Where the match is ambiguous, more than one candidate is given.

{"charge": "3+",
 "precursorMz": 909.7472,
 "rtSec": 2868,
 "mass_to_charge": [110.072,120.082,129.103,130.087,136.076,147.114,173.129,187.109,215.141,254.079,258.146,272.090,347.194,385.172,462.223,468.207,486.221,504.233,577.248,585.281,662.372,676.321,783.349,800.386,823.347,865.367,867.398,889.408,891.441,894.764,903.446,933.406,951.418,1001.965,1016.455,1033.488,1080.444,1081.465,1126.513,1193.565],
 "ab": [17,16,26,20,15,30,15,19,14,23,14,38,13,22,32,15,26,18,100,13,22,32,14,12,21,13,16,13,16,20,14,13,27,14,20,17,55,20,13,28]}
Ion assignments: 147.114 = y1+; 347.194 = y3+; 462.223 = y4+; 577.248 = y5+; 676.321 = y6+; 823.347 = y7+; 951.418 = y8+; 1080.444 = y9+; 1193.565 = y10+; 783.349 = y13++; 504.233 = b5+; 129.103 = y1-H2O+; 130.087 = y1-NH3+; 258.146 = y2-H2O+; 933.406 = y8-H2O+; 1016.455 = y9-CH4SO+; 272.090 = b3-H2O+; 385.172 = b4-H2O+; 486.221 = b5-H2O+; 585.281 = b6-H2O+; 800.386 = b9-H2O+; 215.141 = int(IT)
Suggested sequence: DSSITVAGSSGLSENEIEQM(+15.99)VN(+0.98)DAEK
How sure: strong
PTMs: oxidation on M20 and deamidation on N22
Molecular formula: C109H179N29O50S
Error: +4.4 ppm
Explained intensity: 66%
Cleavages seen: 11 of 25
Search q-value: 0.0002
Observed mass: 2726.220 Da
Residues whose order the peaks leave open: D1-T5, V6-S13, E14-E16, A24-E25

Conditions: The sample originates from Saccharomyces cerevisiae. Percoll-gradient purified mitochondria from YPGlyA-grown cells, guanidine lysis, acetone precipitation, tryptic digestion; Evosep One with Orbitrap Exploris 480, DDA positive mode; searches include phosphoadenosine (HKSTY) and phosphorylation variable modifications. Proteins were digested with trypsin. Ion dissociation was performed by HCD.